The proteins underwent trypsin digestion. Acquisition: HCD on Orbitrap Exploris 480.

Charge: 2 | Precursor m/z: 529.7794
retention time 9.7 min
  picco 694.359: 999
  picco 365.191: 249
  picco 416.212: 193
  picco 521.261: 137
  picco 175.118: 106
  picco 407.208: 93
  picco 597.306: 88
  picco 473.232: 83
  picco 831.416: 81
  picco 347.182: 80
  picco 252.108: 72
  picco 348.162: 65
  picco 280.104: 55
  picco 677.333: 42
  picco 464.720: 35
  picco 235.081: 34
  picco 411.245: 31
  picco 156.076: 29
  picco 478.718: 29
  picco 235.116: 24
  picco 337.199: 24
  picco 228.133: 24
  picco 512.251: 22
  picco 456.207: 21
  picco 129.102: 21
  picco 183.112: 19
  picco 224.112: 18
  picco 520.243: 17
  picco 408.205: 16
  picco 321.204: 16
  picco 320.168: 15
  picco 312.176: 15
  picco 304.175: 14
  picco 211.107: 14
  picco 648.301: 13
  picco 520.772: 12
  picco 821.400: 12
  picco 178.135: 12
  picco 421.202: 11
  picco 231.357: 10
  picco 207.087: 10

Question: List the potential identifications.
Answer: INHPGEVHR
Conf.: high, 99%

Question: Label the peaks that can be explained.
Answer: 694.359 y6, 365.191 b3, 416.212 y7 2+, 521.261 precursor-NH3 2+, 175.118 y1, 407.208 y7-H2O 2+, 597.306 y5, 473.232 y8 2+, 831.416 y7, 347.182 b3-H2O, 252.108 int NH, 348.162 b3-NH3, 677.333 y6-NH3, 464.720 y8-NH3 2+, 411.245 y3, 235.116 int HP, 337.199 a3, 228.133 b2, 224.112 int NH-CO, 312.176 y2, 211.107 b2-NH3, 648.301 b6, 520.772 precursor-H2O 2+

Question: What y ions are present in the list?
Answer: y1, y2, y3, y5, y6, y7 and y8.

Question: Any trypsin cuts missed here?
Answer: Missed cleavages: none.